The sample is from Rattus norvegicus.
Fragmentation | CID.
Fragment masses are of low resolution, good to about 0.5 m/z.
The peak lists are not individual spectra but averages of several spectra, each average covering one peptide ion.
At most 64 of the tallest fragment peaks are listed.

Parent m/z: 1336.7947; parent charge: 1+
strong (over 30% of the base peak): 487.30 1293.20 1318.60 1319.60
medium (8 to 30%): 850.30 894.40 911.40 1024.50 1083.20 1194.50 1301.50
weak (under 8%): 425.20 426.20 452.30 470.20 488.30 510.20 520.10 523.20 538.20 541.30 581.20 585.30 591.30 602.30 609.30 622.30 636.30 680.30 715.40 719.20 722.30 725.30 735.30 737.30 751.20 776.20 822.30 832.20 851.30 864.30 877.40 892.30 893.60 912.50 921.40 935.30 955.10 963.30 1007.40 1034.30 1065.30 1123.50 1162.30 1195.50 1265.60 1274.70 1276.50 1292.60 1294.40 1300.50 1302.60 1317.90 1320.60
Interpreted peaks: 487.30 [y4] | 911.40 [y8] | 1024.50 [y9] | 1194.50 [y11] | 850.30 [b9] | 894.40 [y8-NH3] | 1318.60 [prec-H2O] | 1319.60 [prec-NH3] | 488.30 [y4 isotope] | 851.30 [b9 isotope] | 912.50 [y8 isotope] | 1195.50 [y11 isotope]
Plausible peptides:
#1 AAAVLPVLDLAQR (prob. 99%)
Molecular formula: C60H105N17O17
Monoisotopic mass: 1335.7874 Da
Share of listed intensity explained: 48%
From protein: NADH dehydrogenase [ubiquinone] flavoprotein 2, mitochondrial (Ndufv2, P19234)
Residues: 75-87
Organism: Rattus norvegicus
Order not fixed by the main ion series: A3-V4, P6-D9, L10-R13